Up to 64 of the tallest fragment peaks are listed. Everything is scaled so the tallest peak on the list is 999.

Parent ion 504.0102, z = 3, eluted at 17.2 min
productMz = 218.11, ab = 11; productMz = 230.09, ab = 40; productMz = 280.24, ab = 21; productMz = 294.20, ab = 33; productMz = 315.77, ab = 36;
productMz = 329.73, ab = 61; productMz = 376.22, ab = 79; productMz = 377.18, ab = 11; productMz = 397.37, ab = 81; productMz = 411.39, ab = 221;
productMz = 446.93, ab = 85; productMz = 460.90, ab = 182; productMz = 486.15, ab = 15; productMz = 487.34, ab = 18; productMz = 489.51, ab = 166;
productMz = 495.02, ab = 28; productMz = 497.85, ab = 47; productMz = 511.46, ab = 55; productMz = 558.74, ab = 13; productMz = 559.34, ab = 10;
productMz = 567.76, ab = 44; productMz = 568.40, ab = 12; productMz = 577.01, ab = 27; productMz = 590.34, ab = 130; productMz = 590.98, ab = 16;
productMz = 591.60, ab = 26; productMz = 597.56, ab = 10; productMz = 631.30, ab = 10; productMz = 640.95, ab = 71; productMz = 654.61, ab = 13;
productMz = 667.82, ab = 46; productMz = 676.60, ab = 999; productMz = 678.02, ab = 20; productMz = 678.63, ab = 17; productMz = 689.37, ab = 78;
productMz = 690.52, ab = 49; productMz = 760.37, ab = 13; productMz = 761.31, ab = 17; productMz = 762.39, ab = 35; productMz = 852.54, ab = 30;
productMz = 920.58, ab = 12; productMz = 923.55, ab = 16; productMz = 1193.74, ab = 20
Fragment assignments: 376.22 is y1 +K[+229.1629], 489.51 is y2 +L, 590.34 is y3 +T, 689.37 is y4 +V, 852.54 is y5 +Y, 923.55 is y6 +A, 294.20 is b1++ +[+229.1629]-K[+229.1629], 329.73 is b2++ +A, 411.39 is b3++ +Y, 920.58 is b4 +V, 460.90 is b4++, 511.46 is b5++ +T, 567.76 is b6++ +L, 377.18 is y1 isotope
ID: [+229.1629]-K[+229.1629]AYVTLK[+229.1629]
How sure: 99%
PTMs: a TMT 6/10/11-plex tag on the N-terminus, a TMT 6/10/11-plex tag on K1 and a TMT 6/10/11-plex tag on K7 | Molecular formula: C63[13C]12H127N12[15N]3O16 | Mass error: +12.5 ppm | Species: Escherichia coli | Measured neutral mass: 1509.009 Da

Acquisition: The sample material stems from Escherichia coli. Experimental condition: strain: DH5-alpha; material: cell lysate digest; medium: LB broth. The digest was prepared with trypsin. The instrument was Orbitrap Fusion, and the fragmentation method was CID. Fragment masses are of low resolution, good to about 0.5 m/z.